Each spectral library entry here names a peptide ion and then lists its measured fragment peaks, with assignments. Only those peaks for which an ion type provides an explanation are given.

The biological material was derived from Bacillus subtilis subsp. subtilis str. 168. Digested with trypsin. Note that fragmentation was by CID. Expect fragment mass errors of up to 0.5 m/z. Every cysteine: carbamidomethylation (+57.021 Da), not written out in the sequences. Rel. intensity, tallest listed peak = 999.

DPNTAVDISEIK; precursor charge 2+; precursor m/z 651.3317
(260.20,67) [y2] | (428.28,257) [b4] | (458.39,82) [y4-18] | (476.34,169) [y4] | (481.18,256) [b5-18] | (499.29,314) [b5] | (536.46,476) [y10-18^2] | (571.48,72) [y5-18] | (585.02,545) [y11-18^2] | (589.47,186) [y5] |
(593.97,358) [y11^2] | (598.25,371) [b6] | (599.14,97) [b6+i] | (642.55,999) [parent-18^2] | (704.45,639) [y6] | (705.42,117) [y6+i] | (713.29,112) [b7] | (803.49,948) [y7] | (804.55,173) [y7+i] | (808.57,58) [b8-18] |
(826.48,213) [b8] | (874.57,864) [y8] | (875.56,199) [y8+i] | (958.63,195) [y9-17] | (959.72,97) [y9-17+i] | (975.62,285) [y9] | (976.68,67) [y9+i] | (1089.69,93) [y10] | (1155.60,84) [b11]
Confidence: 0.99

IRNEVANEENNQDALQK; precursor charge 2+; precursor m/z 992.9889
(459.20,421) [y4] | (485.35,249) [a4] | (513.28,279) [b4] | (574.36,160) [y5] | (612.36,421) [b5] | (683.31,163) [b6] | (702.44,110) [y6] | (764.06,148) [b13^2] | (797.51,356) [b7] | (856.10,102) [b15^2] |
(898.53,121) [a8] | (920.12,157) [b16^2] | (926.52,715) [b8] | (927.54,240) [b8+i] | (930.52,374) [y8] | (984.19,279) [parent-18^2] | (1055.56,449) [b9] | (1056.64,134) [b9+i] | (1059.58,278) [y9] | (1169.77,331) [b10] |
(1170.69,100) [b10+i] | (1188.65,103) [y10] | (1283.76,169) [b11] | (1284.63,187) [y11-18] | (1302.68,167) [y11] | (1373.63,100) [y12] | (1411.76,201) [b12] | (1472.73,250) [y13] | (1509.80,206) [b13-17] | (1526.86,999) [b13] |
(1527.85,600) [b13+i] | (1597.68,280) [b14] | (1598.62,163) [b14+i] | (1710.82,484) [b15] | (1838.95,102) [b16]
Confidence: 0.99